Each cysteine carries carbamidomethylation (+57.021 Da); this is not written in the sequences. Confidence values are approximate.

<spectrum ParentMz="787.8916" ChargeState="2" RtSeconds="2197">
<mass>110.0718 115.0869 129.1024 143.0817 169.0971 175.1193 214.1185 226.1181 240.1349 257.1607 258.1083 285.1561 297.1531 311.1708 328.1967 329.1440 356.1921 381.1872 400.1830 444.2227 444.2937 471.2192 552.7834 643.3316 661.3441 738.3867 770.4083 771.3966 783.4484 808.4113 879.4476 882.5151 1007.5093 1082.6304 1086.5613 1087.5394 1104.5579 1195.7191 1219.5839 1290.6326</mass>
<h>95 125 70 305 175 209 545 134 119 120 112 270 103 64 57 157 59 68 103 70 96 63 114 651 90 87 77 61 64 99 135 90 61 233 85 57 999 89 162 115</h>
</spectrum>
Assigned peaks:
* 175.12 = y1+
* 661.34 = y6+
* 808.41 = y7+
* 879.45 = y8+
* 1007.51 = y9+
* 1104.56 = y10+
* 552.78 = y10++
* 1219.58 = y11+
* 1290.63 = y12+
* 143.08 = b2+
* 214.12 = b3+
* 285.16 = b4+
* 356.19 = b5+
* 471.22 = b6+
* 1087.54 = y10-NH3+
* 115.09 = a2+
* 257.16 = a4+
* 328.20 = a5+
* 226.12 = internal PQ
* 258.11 = internal AAD
* 329.14 = internal AAAD
* 444.22 = internal PQAF
Peptide call: AAAAADPQAFW(+15.99)AAAAR
Certainty: 0.70
Other candidates: none of these (confidence 0.30)
Neutral mass: 1573.769 Da

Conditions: The sample material stems from Frankia alni ACN14a. Protease: trypsin. Which instrument? Q Exactive.